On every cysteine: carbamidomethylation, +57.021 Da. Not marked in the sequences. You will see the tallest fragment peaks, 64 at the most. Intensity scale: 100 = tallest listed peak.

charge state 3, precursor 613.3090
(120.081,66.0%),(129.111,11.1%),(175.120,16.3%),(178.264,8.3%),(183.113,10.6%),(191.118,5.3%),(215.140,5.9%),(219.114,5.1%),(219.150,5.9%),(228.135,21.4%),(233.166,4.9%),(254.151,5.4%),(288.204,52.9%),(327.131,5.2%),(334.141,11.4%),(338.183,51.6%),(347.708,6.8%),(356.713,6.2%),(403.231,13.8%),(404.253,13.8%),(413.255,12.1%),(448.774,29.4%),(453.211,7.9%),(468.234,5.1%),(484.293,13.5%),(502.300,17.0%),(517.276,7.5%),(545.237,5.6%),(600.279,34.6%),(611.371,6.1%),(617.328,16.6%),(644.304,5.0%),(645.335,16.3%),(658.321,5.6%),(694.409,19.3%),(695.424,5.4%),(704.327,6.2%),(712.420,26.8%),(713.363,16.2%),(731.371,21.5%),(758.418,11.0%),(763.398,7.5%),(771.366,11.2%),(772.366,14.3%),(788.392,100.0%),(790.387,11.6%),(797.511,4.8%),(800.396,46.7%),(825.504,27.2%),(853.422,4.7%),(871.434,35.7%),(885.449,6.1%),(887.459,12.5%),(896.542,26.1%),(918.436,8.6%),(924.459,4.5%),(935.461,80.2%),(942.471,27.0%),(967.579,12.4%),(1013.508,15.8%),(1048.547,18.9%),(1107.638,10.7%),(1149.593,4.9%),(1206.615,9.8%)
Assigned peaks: 120.081 is immonium F; 175.120 is y1; 191.118 is int(FA-CO); 215.140 is int(TL); 219.114 is int(FA); 228.135 is b3; 288.204 is y2; 334.141 is int(FAD); 403.231 is y3; 468.234 is y8++; 484.293 is y4-H2O; 502.300 is y4; 617.328 is y5; 713.363 is y6-H2O; 731.371 is y6; 771.366 is y7-NH3; 772.366 is b9-H2O; 788.392 is y7; 885.449 is b10-H2O; 918.436 is y8-NH3; 935.461 is y8; 1048.547 is y9; 1149.593 is y10; 1206.615 is y11
Assignment: GAVFADAGTLFGNDVDLR
Probability correct: 99%
Alternative assignments: none close
Elemental formula: C81H124N22O27
Error: +2.5 ppm
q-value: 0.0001
Protein: Outer membrane protein assembly factor BamA (omp1, Q2K8Y0)
Residues: 707-724
Species: Rhizobium etli
Measured neutral mass: 1836.905 Da
Residues the ladder does not order: G1-V3, F4-A7
Likely co-fragmented peptide: LRPMLTLAAASLFDYR [z=3] - 338.183 is y2; 453.211 is y3; 600.279 is y4; 611.371 is b5; 712.420 is b6; 800.396 is y6; 825.504 is b7; 871.434 is y7; 896.542 is b8; 942.471 is y8; 967.579 is b9; 1013.508 is y9

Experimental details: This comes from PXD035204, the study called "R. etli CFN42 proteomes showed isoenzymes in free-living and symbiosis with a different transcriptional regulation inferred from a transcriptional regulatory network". Sample from Rhizobium etli CFN 42. Sample details: strain: CFN42; material: free-living cells; setting: free-living culture; time: 6 h growth; medium: minimal medium with ammonium chloride and succinate. Digestion enzyme: trypsin. How were the spectra acquired? On LTQ, using HCD.